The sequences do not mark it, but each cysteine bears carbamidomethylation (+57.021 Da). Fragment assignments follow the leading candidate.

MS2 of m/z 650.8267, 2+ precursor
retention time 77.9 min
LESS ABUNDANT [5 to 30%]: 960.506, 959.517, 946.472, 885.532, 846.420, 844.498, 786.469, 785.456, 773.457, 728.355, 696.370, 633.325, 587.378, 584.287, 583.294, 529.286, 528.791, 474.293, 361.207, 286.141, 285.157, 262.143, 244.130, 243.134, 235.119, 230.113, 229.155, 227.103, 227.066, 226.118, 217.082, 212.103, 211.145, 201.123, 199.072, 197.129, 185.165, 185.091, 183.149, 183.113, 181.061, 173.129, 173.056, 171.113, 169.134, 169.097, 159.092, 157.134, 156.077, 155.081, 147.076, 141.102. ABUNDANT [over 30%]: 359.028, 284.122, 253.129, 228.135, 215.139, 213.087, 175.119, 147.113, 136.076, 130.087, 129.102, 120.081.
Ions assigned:
* 129.102 = y1-H2O+
* 147.113 = y1+
* 130.087 = y1-NH3+
* 284.122 = PDA internal
* 244.130 = y2-H2O+
* 587.378 = y5+
* 474.293 = y4+
* 959.517 = y8+
* 159.092 = W immonium
* 361.207 = y3+
* 528.791 = y9++
* 262.143 = y2+
* 844.498 = y7+
* 217.082 = a2+
* 227.066 = b2-H2O+
* 773.457 = y6+
* 696.370 = PDAWLI internal
Candidates, best first:
- EDPDAWLIVDK, probability 0.99
Modifications: none; Elemental formula: C59H89N13O20; Theoretical neutral mass: 1299.6347 Da; Precursor mass error: +3.2 ppm; Intensity explained: 29%; Observed mass: 1299.639 Da

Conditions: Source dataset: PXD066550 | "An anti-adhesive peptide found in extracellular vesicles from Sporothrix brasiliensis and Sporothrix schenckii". Species of origin: Sporothrix sp. Protease used: trypsin. Data were collected with HCD fragmentation on Orbitrap Exploris 480.